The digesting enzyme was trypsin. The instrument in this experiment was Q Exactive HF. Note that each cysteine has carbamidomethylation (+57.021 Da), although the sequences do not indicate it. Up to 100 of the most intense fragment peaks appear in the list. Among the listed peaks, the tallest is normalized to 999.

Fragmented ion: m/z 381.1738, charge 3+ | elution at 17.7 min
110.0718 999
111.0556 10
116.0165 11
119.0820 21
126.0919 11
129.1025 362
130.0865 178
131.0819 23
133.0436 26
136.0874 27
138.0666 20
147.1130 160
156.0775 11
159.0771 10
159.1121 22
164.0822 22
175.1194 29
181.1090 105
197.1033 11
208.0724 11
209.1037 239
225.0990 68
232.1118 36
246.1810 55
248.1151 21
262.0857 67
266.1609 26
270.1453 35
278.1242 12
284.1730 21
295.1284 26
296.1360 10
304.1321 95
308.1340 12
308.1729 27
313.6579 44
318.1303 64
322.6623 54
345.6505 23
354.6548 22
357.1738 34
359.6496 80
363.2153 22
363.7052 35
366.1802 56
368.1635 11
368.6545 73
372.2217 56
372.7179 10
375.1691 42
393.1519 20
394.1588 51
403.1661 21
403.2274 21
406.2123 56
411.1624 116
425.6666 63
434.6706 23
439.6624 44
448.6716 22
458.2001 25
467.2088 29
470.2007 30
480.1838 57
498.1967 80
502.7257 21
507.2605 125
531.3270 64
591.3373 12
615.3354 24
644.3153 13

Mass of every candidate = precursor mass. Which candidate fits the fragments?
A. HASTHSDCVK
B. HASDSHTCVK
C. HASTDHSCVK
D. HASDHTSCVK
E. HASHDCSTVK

HASDSHTCVK, choice B.

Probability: 0.99
Interpreted peaks: 147.1130 y1 +K; 246.1810 y2 +V; 406.2123 y3 +C; 507.2605 y4 +T; 644.3153 y5 +H; 322.6623 y5^2+; 366.1802 y6^2+ +S; 467.2088 y8^2+ +SD; 502.7257 y9^2+ +A; 209.1037 b2 +HA; 296.1360 b3 +S; 411.1624 b4 +D; 498.1967 b5 +S; 318.1303 b6^2+ +H; 368.6545 b7^2+ +T; 448.6716 b8^2+ +C; 129.1025 y1-H2O; 130.0865 y1-NH3; 313.6579 y5-H2O^2+; 357.1738 y6-H2O^2+; 458.2001 y8-H2O^2+; 278.1242 b3-H2O; 393.1519 b4-H2O; 480.1838 b5-H2O; 359.6496 b7-H2O^2+; 439.6624 b8-H2O^2+; 181.1090 a2; 470.2007 a5; 375.1691 precursor-H2O^3+; 131.0819 internal AS-CO; 159.0771 internal AS; 197.1033 internal SH-CO; 225.0990 internal SH; 262.0857 internal TC; 110.0718 immonium H; 133.0436 immonium C(cam)